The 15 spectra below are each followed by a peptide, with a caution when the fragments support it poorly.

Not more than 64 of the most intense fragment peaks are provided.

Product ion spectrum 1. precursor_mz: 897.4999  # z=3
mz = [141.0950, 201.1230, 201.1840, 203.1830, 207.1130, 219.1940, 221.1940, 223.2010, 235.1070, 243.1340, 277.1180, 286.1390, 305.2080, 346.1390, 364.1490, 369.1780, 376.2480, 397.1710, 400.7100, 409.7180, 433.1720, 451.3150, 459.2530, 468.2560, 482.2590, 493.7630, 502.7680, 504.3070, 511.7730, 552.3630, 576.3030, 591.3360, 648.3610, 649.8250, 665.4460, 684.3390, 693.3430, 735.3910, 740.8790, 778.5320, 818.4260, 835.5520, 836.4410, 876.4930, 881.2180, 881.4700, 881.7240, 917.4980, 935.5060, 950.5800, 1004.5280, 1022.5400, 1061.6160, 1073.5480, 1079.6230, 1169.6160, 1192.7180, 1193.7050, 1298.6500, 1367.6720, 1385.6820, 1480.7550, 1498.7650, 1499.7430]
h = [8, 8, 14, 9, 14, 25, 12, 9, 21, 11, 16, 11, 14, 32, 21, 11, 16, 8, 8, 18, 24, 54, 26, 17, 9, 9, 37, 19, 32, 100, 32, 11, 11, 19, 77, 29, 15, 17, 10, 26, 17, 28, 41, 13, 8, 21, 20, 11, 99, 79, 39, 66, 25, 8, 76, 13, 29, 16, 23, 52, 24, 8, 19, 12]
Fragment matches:
  451.3150 y1
  552.3630 y2
  665.4460 y3
  778.5320 y4
  835.5520 y5
  950.5800 y6
  1079.6230 y7
  376.2480 b1
  504.3070 b2
  591.3360 b3
  648.3610 b4
  735.3910 b5
  836.4410 b6
  935.5060 b7
  1022.5400 b8
  1169.6160 b9
  1298.6500 b10
  1385.6820 b11
  1498.7650 b12
  1061.6160 y7-H2O
  818.4260 b6-H2O
  917.4980 b7-H2O
  1004.5280 b8-H2O
  1367.6720 b11-H2O
  1480.7550 b12-H2O
  201.1230 int TV
  207.1130 int SF-CO
  235.1070 int SF
  243.1340 int LE
  277.1180 int FE
  286.1390 int N[+0.9840]GL
  346.1390 int SFE-H2O
  364.1490 int SFE
First choice: [+304.2054]-AQSGSTVSFESLLEN[+0.9840]GLITK[+304.2054]
Probability correct: 99%
Close rivals: -
Molecular formula: C104[13C]14H196N28[15N]2O40 | Calculated mass: 2689.4636 Da | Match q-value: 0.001 | Protein match: Large ribosomal subunit protein uL15/eL18 domain-containing protein (PTTT1_LOCUS48190, A0A8J9X6P0)

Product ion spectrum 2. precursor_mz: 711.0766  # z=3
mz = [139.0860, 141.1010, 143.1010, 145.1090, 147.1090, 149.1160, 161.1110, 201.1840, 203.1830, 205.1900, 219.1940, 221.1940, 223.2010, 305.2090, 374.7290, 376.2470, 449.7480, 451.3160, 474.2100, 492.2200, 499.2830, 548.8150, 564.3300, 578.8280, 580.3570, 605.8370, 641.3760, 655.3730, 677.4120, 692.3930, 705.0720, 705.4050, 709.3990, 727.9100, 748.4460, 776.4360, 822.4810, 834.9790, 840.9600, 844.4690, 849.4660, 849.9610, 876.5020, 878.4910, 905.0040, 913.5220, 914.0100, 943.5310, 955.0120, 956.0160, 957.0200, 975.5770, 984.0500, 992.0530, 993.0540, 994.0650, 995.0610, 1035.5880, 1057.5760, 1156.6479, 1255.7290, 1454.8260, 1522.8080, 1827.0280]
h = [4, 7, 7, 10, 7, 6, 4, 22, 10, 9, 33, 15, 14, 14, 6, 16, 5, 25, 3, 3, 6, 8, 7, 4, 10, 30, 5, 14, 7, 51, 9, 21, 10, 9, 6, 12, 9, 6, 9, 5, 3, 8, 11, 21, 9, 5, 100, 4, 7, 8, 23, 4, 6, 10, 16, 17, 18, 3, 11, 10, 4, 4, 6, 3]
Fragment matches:
  451.3160 y1
  580.3570 y2
  844.4690 y4
  943.5310 y5
  1057.5760 y6
  1156.6479 y7
  578.8280 y7++
  1255.7290 y8
  692.3930 y9++
  1454.8260 y10
  727.9100 y10++
  834.9790 y12++
  878.4910 y13++
  376.2470 b1
  564.3300 b3
  677.4120 b4
  748.4460 b5
  876.5020 b6
  975.5770 b7
  705.0720 p-H2O+++
  705.4050 p-NH3+++
First choice: [+304.2054]-ASTIAQVVNVLEEK[+304.2054] with a sodium ion in place of a proton (+21.982 Da); the site is not settled
Probability correct: 90%
Close rivals: -
Protein match: ATP synthase subunit alpha, chloroplastic (atpA, A0T0F1)

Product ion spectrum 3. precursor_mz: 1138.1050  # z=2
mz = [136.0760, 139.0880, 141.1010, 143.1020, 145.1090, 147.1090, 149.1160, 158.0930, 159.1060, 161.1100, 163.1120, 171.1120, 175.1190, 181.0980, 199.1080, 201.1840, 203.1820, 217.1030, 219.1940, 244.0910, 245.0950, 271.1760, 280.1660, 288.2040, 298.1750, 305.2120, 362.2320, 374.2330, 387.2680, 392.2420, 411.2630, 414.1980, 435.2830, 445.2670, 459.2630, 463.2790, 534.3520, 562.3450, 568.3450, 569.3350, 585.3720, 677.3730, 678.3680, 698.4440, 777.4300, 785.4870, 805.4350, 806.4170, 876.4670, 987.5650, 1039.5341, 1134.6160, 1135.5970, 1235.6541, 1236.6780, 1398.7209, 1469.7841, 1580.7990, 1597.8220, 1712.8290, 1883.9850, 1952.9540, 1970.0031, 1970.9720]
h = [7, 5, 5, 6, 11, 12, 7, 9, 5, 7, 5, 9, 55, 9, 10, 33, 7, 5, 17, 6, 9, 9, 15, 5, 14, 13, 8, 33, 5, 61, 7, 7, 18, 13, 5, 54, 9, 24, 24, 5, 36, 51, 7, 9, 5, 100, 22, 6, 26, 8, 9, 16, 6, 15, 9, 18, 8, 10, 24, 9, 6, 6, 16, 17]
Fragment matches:
  175.1190 y1
  288.2040 y2
  387.2680 y3
  585.3720 y5
  698.4440 y6
  785.4870 y7
  987.5650 y9
  1134.6160 y10
  1235.6541 y11
  1398.7209 y12
  1469.7841 y13
  1597.8220 y14
  1712.8290 y15
  392.2420 b1
  463.2790 b2
  562.3450 b3
  677.3730 b4
  805.4350 b5
  876.4670 b6
  1039.5341 b7
  158.0930 y1-NH3
  271.1760 y2-NH3
  568.3450 y5-NH3
  1580.7990 y14-NH3
  445.2670 b2-H2O
  1970.0031 b16-NH3
  435.2830 a2
  534.3520 a3
  171.1120 int AV
  181.0980 int PT-H2O
  199.1080 int PT
  244.0910 int DQ
  280.1660 int SLP-H2O
  298.1750 int SLP
  414.1980 int AVDQ
  136.0760 immonium Y
  305.2120 tag ion
First choice: [+304.2054]-SAVDQAYTFSDSLPTVIR at M+1
Probability correct: 99%
Close rivals: -
Molecular formula: C94[13C]7H160N25[15N]O33 | Calculated mass: 2273.1846 Da | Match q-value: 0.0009 | Protein match: Exocyst complex subunit EXOC6/Sec15 C-terminal domain-containing protein (PHATRDRAFT_42858, B7FPT6)

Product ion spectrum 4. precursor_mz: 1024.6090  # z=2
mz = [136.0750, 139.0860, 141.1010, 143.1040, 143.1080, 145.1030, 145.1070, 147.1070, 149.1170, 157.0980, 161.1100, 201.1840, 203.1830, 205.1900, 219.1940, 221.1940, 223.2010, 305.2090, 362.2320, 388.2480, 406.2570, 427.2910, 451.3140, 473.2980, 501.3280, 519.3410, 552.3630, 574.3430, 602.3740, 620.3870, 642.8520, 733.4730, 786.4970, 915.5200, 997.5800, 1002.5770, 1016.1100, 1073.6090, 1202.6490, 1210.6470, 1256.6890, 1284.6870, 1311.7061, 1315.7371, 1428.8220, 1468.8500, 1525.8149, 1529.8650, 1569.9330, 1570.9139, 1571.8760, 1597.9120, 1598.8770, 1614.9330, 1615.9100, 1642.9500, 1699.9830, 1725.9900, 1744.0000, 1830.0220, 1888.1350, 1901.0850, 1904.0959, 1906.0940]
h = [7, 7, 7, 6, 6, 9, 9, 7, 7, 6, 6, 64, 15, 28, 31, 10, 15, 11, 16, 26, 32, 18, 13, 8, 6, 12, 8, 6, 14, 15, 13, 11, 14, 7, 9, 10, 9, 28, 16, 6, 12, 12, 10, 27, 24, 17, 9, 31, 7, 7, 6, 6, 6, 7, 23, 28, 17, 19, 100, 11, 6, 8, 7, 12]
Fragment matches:
  451.3140 y1
  552.3630 y2
  1002.5770 y6
  1073.6090 y7
  1202.6490 y8
  1315.7371 y9
  1428.8220 y10
  1529.8650 y11
  1642.9500 y12
  406.2570 b1
  519.3410 b2
  620.3870 b3
  733.4730 b4
  1284.6870 b9
  1597.9120 b12
  501.3280 b2-H2O
  602.3740 b3-H2O
  1256.6890 a9
  305.2090 tag ion
First choice: [+304.2054]-TLTLLEASELVTK[+304.2054] with a sodium ion in place of a proton (+21.982 Da) (unlocalised)
Probability correct: 90%
Close rivals: -
Protein match: Large ribosomal subunit protein bL12c (rpl12, A0T0C0)

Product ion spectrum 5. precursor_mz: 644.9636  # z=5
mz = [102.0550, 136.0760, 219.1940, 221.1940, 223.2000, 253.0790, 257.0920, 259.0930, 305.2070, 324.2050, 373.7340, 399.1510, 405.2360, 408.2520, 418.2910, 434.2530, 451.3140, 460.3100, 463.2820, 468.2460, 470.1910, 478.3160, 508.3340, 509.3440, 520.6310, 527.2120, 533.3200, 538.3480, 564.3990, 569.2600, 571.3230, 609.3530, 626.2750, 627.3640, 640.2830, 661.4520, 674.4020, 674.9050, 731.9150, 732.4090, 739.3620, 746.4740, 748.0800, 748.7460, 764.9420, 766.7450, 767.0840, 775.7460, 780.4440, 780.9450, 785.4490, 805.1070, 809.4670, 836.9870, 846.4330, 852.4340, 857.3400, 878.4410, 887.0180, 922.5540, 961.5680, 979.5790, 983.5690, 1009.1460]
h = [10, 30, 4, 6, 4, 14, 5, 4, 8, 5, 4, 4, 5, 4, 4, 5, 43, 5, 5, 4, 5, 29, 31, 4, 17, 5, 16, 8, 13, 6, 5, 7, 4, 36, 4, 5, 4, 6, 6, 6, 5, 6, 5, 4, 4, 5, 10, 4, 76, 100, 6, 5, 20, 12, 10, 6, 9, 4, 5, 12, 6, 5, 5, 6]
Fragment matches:
  674.4020 y8++
  731.9150 y9++
  780.4440 y10++
  520.6310 y10+++
  836.9870 y11++
  766.7450 y17+++
  434.2530 b1
  533.3200 b2
  809.4670 b4
  922.5540 b5
  979.5790 b6
  961.5680 b6-H2O
  399.1510 int GPDE
  102.0550 immonium E
  136.0760 immonium Y
  674.9050 y8++ iso1
  767.0840 y17+++ iso1
  780.9450 y10++ iso1
First choice: [+304.2054]-EVLYLGPDEQVIPDDINWVIK[+304.2054]R at M+1
Probability correct: 85%
Close rivals: -
Molecular formula: C134[13C]14H235N35[15N]2O42 | Calculated mass: 3218.7801 Da | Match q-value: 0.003 | Protein match: Glutamate/phenylalanine/leucine/valine/L-tryptophan dehydrogenase C-terminal domain-containing protein (PHATRDRAFT_45239, B7FWY4)

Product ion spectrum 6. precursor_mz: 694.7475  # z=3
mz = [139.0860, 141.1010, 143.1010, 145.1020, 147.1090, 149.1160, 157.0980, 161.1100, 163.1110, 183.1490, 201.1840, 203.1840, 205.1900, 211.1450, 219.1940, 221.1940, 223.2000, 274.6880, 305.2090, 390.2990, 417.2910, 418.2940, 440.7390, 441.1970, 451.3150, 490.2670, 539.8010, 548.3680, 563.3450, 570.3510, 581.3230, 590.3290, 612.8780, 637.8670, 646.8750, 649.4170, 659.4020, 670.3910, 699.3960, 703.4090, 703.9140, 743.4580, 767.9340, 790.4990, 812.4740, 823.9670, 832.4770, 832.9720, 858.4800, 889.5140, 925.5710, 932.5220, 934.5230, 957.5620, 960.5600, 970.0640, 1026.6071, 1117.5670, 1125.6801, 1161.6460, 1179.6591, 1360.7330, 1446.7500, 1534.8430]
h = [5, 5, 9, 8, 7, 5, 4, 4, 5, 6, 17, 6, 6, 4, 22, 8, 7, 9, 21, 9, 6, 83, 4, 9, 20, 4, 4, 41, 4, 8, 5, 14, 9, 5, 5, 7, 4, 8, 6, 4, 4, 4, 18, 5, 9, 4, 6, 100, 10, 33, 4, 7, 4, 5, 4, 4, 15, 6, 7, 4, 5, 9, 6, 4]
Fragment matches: none made
First choice: no peptide assigned

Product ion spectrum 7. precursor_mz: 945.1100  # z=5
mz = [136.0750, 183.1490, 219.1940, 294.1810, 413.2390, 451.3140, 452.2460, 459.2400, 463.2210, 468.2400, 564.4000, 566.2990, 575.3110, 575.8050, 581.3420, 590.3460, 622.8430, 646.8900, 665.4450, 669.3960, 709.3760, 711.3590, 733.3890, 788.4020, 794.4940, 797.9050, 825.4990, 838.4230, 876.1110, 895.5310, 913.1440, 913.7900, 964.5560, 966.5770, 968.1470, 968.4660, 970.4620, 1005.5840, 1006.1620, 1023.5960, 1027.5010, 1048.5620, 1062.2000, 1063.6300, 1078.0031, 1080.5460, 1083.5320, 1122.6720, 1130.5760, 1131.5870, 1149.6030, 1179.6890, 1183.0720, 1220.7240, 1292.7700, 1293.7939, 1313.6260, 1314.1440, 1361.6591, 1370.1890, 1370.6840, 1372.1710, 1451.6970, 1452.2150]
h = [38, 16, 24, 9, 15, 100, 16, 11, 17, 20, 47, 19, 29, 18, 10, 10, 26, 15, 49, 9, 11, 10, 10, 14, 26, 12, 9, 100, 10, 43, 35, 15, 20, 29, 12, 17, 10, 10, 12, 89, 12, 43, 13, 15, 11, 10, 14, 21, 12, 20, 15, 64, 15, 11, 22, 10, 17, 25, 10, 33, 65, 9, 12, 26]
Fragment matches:
  451.3140 y1
  564.4000 y2
  665.4450 y3
  794.4940 y4
  895.5310 y5
  966.5770 y6
  1023.5960 y7
  1122.6720 y8
  1179.6890 y9
  590.3460 y9++
  1292.7700 y10
  646.8900 y10++
  452.2460 b1
  709.3760 b4
  838.4230 b5
  1048.5620 b7
  1149.6030 b8
  1130.5760 b18++
  1313.6260 b22++
  1370.1890 b23++
  1451.6970 b24++
  1005.5840 y7-H2O
  581.3420 y9-H2O++
  1131.5870 b8-H2O
  413.2390 int IADL
  136.0750 immonium Y
  1370.6840 b23++ iso1
First choice: [+304.2054]-M[+15.9949]IGSEPITIDSELDSIHTPPDGIYIADLLIGVGATETIK[+304.2054] at M+2
Probability correct: 99%
Close rivals: -
Molecular formula: C196[13C]14H344N48[15N]2O69S | Calculated mass: 4718.5077 Da | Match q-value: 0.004 | Protein match: glucose-6-phosphate 1-epimerase (PTTT1_LOCUS30700, A0A8J9S988)

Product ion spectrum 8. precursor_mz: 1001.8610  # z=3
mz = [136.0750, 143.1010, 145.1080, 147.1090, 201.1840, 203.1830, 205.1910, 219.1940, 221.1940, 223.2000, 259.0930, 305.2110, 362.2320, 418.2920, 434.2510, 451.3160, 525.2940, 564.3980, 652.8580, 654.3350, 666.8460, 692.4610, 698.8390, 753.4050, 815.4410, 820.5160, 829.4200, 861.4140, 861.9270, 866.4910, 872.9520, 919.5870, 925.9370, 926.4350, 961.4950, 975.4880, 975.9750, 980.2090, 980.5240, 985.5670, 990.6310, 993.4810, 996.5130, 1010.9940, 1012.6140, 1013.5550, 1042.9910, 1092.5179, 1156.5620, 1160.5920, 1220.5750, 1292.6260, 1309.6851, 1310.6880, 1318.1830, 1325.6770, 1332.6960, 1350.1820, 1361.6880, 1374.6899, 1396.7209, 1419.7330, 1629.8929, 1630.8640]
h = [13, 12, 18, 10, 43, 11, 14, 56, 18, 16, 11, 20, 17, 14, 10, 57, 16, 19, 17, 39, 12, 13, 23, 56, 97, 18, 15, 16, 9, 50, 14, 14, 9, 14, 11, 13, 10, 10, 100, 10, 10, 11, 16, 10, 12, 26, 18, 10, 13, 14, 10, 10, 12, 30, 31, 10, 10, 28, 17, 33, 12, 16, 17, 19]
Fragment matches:
  451.3160 y1
  564.3980 y2
  692.4610 y3
  820.5160 y4
  919.5870 y5
  990.6310 y6
  1419.7330 y9
  1629.8929 y11
  815.4410 y11++
  872.9520 y12++
  362.2320 b1
  525.2940 b2
  654.3350 b3
  753.4050 b4
  866.4910 b5
  1013.5550 b6
  1160.5920 b7
  1374.6899 b9
  1310.6880 b9-CH4SO
  985.5670 a6
  980.5240 p-CH4SO+++
  136.0750 immonium Y
  305.2110 tag ion
First choice: [+304.2054]-GYEVLFM[+15.9949]VDPIDEYAVQQLK[+304.2054] with a sodium ion in place of a proton (+21.982 Da) (unlocalised)
Probability correct: 90%
Close rivals: -
Protein match: Heat shock protein 90 (Q5DK78)

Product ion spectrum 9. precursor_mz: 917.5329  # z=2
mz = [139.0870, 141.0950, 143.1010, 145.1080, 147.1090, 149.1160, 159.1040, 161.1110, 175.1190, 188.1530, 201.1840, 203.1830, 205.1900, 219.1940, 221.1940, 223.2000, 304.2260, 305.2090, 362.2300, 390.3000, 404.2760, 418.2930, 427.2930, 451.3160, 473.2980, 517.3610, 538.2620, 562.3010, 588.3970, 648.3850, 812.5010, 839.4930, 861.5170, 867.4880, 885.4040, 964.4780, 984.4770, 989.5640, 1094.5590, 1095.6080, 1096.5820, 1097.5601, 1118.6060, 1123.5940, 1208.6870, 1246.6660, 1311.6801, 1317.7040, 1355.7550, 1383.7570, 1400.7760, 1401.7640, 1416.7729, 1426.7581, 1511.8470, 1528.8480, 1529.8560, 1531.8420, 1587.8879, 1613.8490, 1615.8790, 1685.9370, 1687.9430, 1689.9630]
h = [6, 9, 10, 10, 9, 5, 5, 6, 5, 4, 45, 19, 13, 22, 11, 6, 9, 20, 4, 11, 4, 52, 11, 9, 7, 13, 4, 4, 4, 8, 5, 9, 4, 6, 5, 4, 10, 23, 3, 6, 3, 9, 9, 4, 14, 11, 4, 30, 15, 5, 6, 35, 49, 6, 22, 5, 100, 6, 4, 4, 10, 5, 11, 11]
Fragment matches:
  451.3160 y1
  1118.6060 y8
  1246.6660 y9
  1317.7040 y10
  1416.7729 y11
  418.2930 b1
  517.3610 b2
  588.3970 b3
  867.4880 b5
  1123.5940 b9
  1383.7570 b11
  390.3000 a1
  1095.6080 a9
  1355.7550 a11
  305.2090 tag ion
First choice: [+304.2054]-IVAQEGAGALFK[+304.2054] and a sodium ion in place of a proton (+21.982 Da), position not fixed by the fragments
Probability correct: 90%
Close rivals: -
Protein match: ADP/ATP translocase (PTTT1_LOCUS19544, A0A8J9X2W8)

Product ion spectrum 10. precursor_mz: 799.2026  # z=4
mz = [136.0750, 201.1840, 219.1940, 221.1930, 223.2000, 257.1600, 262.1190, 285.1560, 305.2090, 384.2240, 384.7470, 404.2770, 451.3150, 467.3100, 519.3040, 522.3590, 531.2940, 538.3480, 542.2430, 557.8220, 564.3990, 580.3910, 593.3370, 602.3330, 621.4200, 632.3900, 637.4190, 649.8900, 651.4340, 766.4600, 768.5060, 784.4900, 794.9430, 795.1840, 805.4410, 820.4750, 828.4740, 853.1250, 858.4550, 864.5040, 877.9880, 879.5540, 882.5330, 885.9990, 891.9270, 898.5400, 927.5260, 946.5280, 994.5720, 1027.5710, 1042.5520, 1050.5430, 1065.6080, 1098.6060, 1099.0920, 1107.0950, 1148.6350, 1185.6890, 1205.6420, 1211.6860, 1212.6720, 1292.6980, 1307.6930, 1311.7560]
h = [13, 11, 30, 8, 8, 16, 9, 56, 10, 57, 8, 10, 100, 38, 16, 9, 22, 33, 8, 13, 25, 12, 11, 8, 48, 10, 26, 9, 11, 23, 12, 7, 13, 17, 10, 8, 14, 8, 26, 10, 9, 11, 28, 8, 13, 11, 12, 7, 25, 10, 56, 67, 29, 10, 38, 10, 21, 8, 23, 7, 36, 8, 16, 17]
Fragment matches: none made
First choice: no peptide assigned

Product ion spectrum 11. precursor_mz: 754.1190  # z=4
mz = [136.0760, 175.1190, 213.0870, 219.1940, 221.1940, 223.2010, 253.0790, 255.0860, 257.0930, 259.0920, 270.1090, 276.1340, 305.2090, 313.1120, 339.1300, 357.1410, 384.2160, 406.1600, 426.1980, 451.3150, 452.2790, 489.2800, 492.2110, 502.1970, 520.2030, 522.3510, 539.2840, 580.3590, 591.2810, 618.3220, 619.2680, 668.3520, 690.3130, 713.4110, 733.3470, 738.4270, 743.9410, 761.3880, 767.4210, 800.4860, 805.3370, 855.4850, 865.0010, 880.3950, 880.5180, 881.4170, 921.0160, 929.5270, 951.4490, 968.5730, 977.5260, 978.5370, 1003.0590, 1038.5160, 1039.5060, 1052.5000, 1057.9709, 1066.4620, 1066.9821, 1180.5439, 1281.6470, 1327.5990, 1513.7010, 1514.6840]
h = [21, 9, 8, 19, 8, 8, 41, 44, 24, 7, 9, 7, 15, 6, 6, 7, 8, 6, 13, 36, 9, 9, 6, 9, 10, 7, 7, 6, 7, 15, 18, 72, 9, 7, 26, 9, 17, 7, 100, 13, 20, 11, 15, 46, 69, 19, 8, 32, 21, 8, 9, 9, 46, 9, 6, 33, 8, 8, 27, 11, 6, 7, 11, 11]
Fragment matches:
  175.1190 y1
  489.2800 y4
  618.3220 y5
  733.3470 y6
  951.4490 y8
  1052.5000 y9
  1180.5439 y10
  1513.7010 y13
  1066.4620 y19++
  452.2790 b1
  668.3520 b3
  767.4210 b4
  880.5180 b5
  1057.9709 y19-NH3++
  270.1090 int PDG
  357.1410 int PDGS
  492.2110 int DFQT
  520.2030 int PDGSY
  619.2680 int PDGSYV
  136.0760 immonium Y
First choice: [+304.2054]-FTDVLPDGSYVADFQTAFDENTVR at M+2
Probability correct: 95%
Close rivals: -
Molecular formula: C128[13C]7H199N32[15N]O45 | Calculated mass: 3010.4503 Da | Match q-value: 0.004 | Protein match: SSD domain-containing protein (PHATR_46867, B5Y414)

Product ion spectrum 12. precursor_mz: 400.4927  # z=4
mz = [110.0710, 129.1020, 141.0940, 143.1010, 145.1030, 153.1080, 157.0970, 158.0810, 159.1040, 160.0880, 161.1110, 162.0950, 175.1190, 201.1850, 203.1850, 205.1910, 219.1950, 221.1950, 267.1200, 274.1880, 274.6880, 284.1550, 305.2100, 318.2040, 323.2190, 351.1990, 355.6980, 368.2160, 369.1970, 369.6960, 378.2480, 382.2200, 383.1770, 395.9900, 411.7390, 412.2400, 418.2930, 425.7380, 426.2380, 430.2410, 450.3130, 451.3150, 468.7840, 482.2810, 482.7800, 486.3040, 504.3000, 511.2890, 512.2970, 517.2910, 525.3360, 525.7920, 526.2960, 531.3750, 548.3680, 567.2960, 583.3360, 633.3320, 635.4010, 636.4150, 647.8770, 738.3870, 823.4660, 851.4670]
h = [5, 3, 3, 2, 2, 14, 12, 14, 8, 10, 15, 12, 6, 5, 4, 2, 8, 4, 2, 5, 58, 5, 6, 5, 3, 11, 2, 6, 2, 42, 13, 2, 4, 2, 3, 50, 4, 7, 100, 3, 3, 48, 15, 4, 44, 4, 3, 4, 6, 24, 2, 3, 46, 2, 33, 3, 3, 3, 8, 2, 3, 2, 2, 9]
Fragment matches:
  451.3150 y1
  548.3680 y2
  274.6880 y2++
  635.4010 y3
  318.2040 y3++
  738.3870 b3
  369.6960 b3++
  851.4670 b4
  426.2380 b4++
  482.7800 b5++
  526.2960 b6++
  517.2910 b6-H2O++
  395.9900 p-H2O++++
  305.2100 tag ion
First choice: [+304.2054]-RM[+31.9898]NLISPK[+304.2054]
Probability correct: 85%
Close rivals: -
Molecular formula: C55[13C]14H123N19[15N]2O19S | Calculated mass: 1597.9435 Da | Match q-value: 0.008 | Protein match: Geranylgeranyl diphosphate reductase, chloroplastic (PTTT1_LOCUS1495, A0A8J9T4A5)

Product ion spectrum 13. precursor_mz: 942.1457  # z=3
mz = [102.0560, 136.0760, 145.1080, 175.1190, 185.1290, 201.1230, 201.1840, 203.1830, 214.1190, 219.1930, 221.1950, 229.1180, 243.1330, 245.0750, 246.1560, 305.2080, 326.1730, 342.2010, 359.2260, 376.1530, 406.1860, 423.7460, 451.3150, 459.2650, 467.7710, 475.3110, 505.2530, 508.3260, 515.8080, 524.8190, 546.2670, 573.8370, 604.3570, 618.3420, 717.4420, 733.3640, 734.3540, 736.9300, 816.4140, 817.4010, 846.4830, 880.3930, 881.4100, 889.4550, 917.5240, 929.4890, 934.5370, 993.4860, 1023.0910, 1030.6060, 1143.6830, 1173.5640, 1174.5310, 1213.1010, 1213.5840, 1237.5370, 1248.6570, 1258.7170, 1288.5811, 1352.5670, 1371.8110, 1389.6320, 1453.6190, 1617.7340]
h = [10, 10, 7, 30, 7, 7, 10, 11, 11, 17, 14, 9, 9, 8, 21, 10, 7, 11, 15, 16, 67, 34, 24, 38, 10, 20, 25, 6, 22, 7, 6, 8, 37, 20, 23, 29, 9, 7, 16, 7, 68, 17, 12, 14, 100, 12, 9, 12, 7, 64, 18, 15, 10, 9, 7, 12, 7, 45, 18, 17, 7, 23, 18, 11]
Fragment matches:
  175.1190 y1
  246.1560 y2
  406.1860 y3
  505.2530 y4
  618.3420 y5
  733.3640 y6
  880.3930 y7
  993.4860 y8
  1237.5370 y10
  1352.5670 y11
  1453.6190 y12
  475.3110 b2
  604.3570 b3
  717.4420 b4
  846.4830 b5
  917.5240 b6
  1030.6060 b7
  1143.6830 b8
  1258.7170 b9
  1371.8110 b10
  929.4890 y8-CH4SO
  1288.5811 y11-CH4SO
  1389.6320 y12-CH4SO
  1617.7340 y14-CH4SO
  185.1290 int AL
  201.1230 int LD-CO
  229.1180 int LD
  243.1330 int IE
  245.0750 int DE
  342.2010 int LLD
  376.1530 int LM[+15.9949]D
  102.0560 immonium E
First choice: [+304.2054]-GIELEALLDLTN[+0.9840]DELM[+15.9949]DLVC[+57.0215]AR
Probability correct: 90%
Close rivals: -
Molecular formula: C113[13C]7H202N29[15N]O43S2 | Calculated mass: 2823.4189 Da | Protein match: 40S ribosomal protein S15 (PTTT1_LOCUS54306, A0A8J9TPD4)

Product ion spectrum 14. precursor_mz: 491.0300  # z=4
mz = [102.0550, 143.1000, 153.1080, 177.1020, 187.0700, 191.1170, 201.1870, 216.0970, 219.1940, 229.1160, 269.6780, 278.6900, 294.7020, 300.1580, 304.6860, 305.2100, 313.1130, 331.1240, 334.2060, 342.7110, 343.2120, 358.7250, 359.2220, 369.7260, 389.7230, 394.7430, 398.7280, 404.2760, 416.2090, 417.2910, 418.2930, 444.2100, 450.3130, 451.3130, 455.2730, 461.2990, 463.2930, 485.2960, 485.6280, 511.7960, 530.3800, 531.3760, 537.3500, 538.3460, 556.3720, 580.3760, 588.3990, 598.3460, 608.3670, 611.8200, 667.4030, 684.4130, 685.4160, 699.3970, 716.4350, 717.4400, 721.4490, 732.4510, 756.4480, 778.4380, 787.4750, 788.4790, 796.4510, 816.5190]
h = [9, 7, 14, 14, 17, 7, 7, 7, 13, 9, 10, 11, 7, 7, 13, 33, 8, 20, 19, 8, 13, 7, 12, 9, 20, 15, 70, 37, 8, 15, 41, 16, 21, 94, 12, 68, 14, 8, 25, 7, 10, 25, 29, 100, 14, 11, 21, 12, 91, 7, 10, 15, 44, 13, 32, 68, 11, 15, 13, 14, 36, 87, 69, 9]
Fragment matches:
  451.3130 y1
  598.3460 y2
  699.3970 y3
  796.4510 y4
  398.7280 y4++
  455.2730 y5++
  404.2760 b1
  461.2990 b2
  608.3670 b3
  721.4490 b4
  732.4510 y4-CH4SO
  778.4380 y4-H2O
  389.7230 y4-H2O++
  611.8200 y8-NH3++
  580.3760 a3
  313.1130 int DTN-H2O
  331.1240 int DTN
  305.2100 tag ion
First choice: [+304.2054]-VGFLDTNLPTM[+15.9949]K[+304.2054] at M+1
Probability correct: 80%
Close rivals: [+304.2054]-VGFLDTN[+0.9840]LPTM[+15.9949]K[+304.2054] (20%)
A deamidated peptide is hard to tell from a heavier isotope of the unmodified one.
Protein match: Uncharacterized protein (PTTT1_LOCUS33280, A0A8J9T042)

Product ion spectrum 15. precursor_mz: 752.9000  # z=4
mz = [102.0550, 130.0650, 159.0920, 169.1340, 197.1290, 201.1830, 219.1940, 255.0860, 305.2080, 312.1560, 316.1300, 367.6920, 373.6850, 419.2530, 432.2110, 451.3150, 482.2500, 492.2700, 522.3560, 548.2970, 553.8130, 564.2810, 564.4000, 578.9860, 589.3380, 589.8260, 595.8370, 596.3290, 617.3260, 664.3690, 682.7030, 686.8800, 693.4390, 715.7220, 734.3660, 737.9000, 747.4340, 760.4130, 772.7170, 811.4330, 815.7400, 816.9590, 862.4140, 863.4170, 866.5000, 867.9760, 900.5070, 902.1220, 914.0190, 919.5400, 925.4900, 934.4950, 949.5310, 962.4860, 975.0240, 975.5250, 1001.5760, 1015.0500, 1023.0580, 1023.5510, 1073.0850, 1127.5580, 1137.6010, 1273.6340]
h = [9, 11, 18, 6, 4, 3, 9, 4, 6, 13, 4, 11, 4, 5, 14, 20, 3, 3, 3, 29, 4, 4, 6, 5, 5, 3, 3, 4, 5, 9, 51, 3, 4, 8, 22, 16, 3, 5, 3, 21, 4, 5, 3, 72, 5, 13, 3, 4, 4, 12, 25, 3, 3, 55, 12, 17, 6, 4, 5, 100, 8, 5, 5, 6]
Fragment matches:
  451.3150 y1
  564.4000 y2
  693.4390 y3
  919.5400 y5
  595.8370 y7++
  664.3690 y8++
  737.9000 y9++
  492.2700 y9+++
  811.4330 y10++
  867.9760 y11++
  578.9860 y11+++
  925.4900 y12++
  617.3260 y12+++
  975.0240 y13++
  1023.5510 y14++
  682.7030 y14+++
  1073.0850 y15++
  715.7220 y15+++
  1137.6010 y16++
  419.2530 b1
  548.2970 b2
  863.4170 b4
  962.4860 b5
  1273.6340 b8
  934.4950 a5
  169.1340 int VP-CO
  197.1290 int VP
  312.1560 int PVD
  316.1300 int EW
  102.0550 immonium E
  159.0920 immonium W
  975.5250 y13++ iso1
First choice: [+304.2054]-NEWEVPVDLFFHRDPEELK[+304.2054] at M+1
Probability correct: 99%
Close rivals: -
Molecular formula: C125[13C]14H207N33[15N]2O39 | Calculated mass: 3006.5701 Da | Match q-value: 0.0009 | Protein match: 40S ribosomal protein SA (PTTT1_LOCUS25062, A0A8J9T479)

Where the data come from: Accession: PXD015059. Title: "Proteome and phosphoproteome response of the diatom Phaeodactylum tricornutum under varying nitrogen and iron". Biological source: Phaeodactylum tricornutum. Digestion protease: trypsin. Instrument | LTQ Orbitrap Velos.